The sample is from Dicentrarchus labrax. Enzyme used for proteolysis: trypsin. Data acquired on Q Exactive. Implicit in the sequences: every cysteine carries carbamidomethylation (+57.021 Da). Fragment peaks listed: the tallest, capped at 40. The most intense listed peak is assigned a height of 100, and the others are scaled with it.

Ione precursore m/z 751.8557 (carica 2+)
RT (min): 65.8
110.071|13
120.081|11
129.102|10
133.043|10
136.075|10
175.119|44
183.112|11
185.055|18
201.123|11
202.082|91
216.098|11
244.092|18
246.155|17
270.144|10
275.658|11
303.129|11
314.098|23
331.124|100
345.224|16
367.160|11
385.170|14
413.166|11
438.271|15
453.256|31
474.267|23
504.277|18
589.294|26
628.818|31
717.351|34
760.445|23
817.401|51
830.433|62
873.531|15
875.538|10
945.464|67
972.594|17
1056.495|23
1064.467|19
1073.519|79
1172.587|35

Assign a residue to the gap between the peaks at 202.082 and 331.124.
The observed gap, 129.042, agrees with the residue mass of glutamate (E), 129.043.

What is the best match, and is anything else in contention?
SNEVQDLQDEVAR
Chance of being right: 99%

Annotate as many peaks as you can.
175.119 y1; 246.155 y2; 345.224 y3; 474.267 y4; 589.294 y5; 717.351 y6; 830.433 y7; 945.464 y8; 1073.519 y9; 1172.587 y10; 202.082 b2; 331.124 b3; 1056.495 y9-NH3; 185.055 b2-NH3; 314.098 b3-NH3; 413.166 b4-NH3; 303.129 a3; 216.098 NE-CO internal; 244.092 NE internal

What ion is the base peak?
It is b3 at m/z 331.124: the first 3 residues (SNE), charge 1+.

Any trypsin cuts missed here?
Missed sites: 0.

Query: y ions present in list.
y1, y2, y3, y4, y5, y6, y7, y8, y9 and y10.

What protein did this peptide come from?
Epidermal growth factor receptor pathway substrate 15 (A0A8C4IVS3), residues 400 to 412; number of other genes with the same peptide: 3.